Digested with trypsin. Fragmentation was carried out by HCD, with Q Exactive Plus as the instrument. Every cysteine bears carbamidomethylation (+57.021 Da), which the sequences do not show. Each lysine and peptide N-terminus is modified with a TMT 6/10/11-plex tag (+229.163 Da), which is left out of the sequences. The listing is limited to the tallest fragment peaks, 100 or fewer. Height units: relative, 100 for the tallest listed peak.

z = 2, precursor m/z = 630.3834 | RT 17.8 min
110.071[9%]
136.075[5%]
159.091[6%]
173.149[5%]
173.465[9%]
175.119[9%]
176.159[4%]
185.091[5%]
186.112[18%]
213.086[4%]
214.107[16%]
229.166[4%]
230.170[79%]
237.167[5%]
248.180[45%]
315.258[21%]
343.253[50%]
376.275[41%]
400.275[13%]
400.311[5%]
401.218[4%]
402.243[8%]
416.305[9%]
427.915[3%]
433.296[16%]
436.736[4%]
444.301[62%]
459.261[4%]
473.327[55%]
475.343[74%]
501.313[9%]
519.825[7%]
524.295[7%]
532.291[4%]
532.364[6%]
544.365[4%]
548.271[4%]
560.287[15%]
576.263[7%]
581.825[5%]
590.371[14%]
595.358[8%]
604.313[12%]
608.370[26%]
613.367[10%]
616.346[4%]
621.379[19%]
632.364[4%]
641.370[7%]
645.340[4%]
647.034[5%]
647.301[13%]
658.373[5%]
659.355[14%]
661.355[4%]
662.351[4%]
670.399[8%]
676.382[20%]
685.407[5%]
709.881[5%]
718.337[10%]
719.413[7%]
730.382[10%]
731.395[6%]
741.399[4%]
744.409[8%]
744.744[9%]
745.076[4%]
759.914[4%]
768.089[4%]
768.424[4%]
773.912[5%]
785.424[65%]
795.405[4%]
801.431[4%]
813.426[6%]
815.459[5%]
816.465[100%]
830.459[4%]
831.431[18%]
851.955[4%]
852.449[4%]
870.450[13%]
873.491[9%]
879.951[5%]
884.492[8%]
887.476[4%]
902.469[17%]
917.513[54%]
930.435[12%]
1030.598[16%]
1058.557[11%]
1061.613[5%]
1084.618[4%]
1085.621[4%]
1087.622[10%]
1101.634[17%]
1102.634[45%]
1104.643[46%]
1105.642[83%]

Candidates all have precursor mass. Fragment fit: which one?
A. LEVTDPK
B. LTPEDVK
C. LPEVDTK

B, sequence LTPEDVK. Count of matched b and y ions: 6 for A, 12 for B and 5 for C.

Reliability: 99%
Peaks accounted for:
376.28  y1
475.34  y2
590.37  y3
719.41  y4
816.47  y5
917.51  y6
459.26  y6^2
343.25  b1
444.30  b2
670.40  b4
785.42  b5
884.49  b6
315.26  a1
416.31  a2
621.38  precursor-18^2
230.17  tag ion